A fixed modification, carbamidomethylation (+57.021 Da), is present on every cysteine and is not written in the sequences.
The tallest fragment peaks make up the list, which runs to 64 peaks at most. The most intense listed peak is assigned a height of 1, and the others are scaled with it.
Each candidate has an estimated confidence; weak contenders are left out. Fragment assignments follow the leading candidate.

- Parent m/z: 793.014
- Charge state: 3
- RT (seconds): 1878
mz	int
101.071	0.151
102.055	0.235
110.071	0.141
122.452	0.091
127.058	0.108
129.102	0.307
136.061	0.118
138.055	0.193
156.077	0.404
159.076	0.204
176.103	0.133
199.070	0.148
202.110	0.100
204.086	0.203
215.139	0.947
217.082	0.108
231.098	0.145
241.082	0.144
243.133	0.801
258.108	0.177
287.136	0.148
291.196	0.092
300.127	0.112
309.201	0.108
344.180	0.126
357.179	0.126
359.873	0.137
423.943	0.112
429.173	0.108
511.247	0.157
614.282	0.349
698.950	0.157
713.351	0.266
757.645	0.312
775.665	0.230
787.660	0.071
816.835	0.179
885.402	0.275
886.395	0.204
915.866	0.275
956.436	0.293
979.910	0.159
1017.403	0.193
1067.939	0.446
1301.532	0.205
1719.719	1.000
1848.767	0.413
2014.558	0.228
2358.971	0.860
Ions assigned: y1 (156.08); y3 (300.13); y4 (429.17); y6 (614.28); y7 (713.35); y7++ (357.18); y9 (885.40); y10 (956.44); y13 (1301.53); y16++ (816.84); y17 (1719.72); y18 (1848.77); y20++ (1017.40); y21++ (1067.94); b2 (243.13); b3 (344.18); y18-H2O++ (915.87); y19-H2O++ (979.91); b5-H2O (511.25); a2 (215.14); TG internal (159.08); ES-H2O internal (199.07); ES internal (217.08); ET internal (231.10); QE internal (258.11); Imm-Q (101.07); Imm-E (102.06); Imm-H (110.07)
Top candidate: LETGQESETTSEEAGDVGKESGH [99%]
PTMs: none
Elemental formula: C94H149N27O45
Theoretical neutral mass: 2376.0201 Da
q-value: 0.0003
From protein: Transport and Golgi organization protein 1 homolog (Mia3, Q8BI84)
Organism: Mus musculus
Precursor neutral mass: 2376.020 Da
Stretches of unproven order: L1-E2, G4-Q5, E8-T10, S11-E13, G15-D16, G18-K19, S21-G22

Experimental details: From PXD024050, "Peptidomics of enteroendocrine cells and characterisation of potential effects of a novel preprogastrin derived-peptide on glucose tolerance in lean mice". The specimen is from Mus musculus. There was no protease digestion in this experiment. The data come from Q Exactive.